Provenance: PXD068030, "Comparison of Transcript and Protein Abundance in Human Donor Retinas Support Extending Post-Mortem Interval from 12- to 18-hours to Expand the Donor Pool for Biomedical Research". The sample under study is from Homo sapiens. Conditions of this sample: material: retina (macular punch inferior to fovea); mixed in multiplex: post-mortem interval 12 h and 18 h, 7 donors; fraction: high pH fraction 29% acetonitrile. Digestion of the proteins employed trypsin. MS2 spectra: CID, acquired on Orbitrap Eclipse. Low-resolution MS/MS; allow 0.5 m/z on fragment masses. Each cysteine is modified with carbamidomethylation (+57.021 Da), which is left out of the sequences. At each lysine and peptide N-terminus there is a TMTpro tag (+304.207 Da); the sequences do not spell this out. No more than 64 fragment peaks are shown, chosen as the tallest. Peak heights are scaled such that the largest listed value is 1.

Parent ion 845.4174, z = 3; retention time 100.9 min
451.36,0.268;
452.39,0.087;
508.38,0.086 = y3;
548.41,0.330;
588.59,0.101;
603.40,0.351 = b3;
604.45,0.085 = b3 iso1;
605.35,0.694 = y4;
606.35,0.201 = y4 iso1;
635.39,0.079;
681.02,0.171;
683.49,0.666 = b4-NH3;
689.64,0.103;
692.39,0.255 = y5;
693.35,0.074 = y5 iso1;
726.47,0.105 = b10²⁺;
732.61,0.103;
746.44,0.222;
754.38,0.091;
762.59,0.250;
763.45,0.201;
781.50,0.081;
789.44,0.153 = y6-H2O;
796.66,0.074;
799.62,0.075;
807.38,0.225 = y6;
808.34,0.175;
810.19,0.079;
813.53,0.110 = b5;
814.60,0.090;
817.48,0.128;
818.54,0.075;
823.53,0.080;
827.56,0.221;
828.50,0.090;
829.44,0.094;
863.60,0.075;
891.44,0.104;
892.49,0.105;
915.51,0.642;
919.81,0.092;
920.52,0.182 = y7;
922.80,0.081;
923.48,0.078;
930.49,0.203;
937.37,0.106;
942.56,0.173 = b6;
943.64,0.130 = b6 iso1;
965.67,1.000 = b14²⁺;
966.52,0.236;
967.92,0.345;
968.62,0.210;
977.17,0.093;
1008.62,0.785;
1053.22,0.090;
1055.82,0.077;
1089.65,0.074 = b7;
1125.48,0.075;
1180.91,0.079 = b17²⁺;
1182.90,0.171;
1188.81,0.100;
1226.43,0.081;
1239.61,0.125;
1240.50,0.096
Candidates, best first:
1) GLQPLEFSDCYLDSPWFR - 0.99
Monoisotopic mass: 2533.2272 Da; Cleavages seen: 11 of 17; Measured neutral mass: 2533.230 Da; Order not fixed by the main ion series: G1-Q3, P4-L5, S8-C10, W16-F17